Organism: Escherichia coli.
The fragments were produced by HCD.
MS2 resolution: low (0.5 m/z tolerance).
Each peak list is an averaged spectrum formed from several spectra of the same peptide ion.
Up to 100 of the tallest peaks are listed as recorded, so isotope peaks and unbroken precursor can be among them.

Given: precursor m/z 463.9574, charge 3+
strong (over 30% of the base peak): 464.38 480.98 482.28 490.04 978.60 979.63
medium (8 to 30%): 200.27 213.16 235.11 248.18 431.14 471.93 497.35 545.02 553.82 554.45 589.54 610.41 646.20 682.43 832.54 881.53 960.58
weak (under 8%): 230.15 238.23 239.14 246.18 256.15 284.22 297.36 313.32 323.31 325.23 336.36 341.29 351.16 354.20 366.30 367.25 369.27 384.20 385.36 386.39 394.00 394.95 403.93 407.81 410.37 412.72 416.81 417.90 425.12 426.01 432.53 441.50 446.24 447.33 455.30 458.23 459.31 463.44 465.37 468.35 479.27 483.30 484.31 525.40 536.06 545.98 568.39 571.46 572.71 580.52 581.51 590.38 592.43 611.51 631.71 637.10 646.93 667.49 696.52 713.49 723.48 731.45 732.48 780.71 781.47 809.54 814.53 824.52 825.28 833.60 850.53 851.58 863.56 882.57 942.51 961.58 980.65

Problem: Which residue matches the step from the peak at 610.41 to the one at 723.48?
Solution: The residue matching the gap of 113.07 is leucine or isoleucine (L/I), residue mass 113.08.

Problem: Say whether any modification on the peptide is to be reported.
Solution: No, none.

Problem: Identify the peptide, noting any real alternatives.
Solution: VLAKPGTIKPHTK (very high)

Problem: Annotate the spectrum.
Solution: y2 = 248.18, y4 = 482.28, y5 = 610.41, y6 = 723.48, y7 = 824.52, y7(2+) = 412.72, y8 = 881.53, y9 = 978.60, y9(2+) = 490.04, y10(2+) = 553.82, y11(2+) = 589.54, y12(2+) = 646.20, y12(3+) = 431.14, b2 = 213.16, b3 = 284.22, b7 = 667.49, y2-H2O = 230.15, y3-H2O = 367.25, y9-H2O = 960.58, y9-H2O(2+) = 480.98, y10-H2O(2+) = 545.02, y4 M+1 = 483.30, y5 M+1 = 611.51, y8 M+1 = 882.57, y9 M+1 = 979.63

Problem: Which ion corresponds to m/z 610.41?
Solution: The peak at m/z 610.41 is the ion y5, which here means the last 5 residues (KPHTK), charge 1+.